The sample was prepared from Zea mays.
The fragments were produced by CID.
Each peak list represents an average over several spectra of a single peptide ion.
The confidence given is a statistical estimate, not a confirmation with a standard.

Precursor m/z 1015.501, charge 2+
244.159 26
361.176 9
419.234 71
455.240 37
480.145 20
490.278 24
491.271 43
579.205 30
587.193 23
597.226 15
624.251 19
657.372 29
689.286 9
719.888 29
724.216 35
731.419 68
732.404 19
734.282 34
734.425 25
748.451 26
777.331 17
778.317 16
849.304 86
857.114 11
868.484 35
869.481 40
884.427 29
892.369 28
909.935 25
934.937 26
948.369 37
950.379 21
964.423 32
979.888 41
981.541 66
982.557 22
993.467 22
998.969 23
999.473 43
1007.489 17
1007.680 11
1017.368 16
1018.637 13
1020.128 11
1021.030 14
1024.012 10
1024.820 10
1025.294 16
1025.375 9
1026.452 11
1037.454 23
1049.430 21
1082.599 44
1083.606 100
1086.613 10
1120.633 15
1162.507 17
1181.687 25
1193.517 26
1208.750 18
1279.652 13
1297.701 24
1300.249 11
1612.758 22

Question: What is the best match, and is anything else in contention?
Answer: YVC[+57.0215]SSHDVTIHGLAAMLR - firm, 99%

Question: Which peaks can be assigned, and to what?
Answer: y3+ +MLR = 419.234; y4+ +A = 490.278; y7+ +GLA = 731.419; y8+ +H = 868.484; y9+ +I = 981.541; y9++ = 491.271; y10+ +T = 1082.599; y11+ +V = 1181.687; y16++ = 884.427; b5+ = 597.226; b6+ +H = 734.282; b7+ +D = 849.304; b8+ +V = 948.369; b9+ +T = 1049.430; b10+ +I = 1162.507; y6-NH3+ = 657.372; y12-NH3+ = 1279.652; b5-H2O+ = 579.205; y9+ isotope = 982.557

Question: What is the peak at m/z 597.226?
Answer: m/z 597.226 = b5+; the first 5 residues (YVCSS), charge 1+.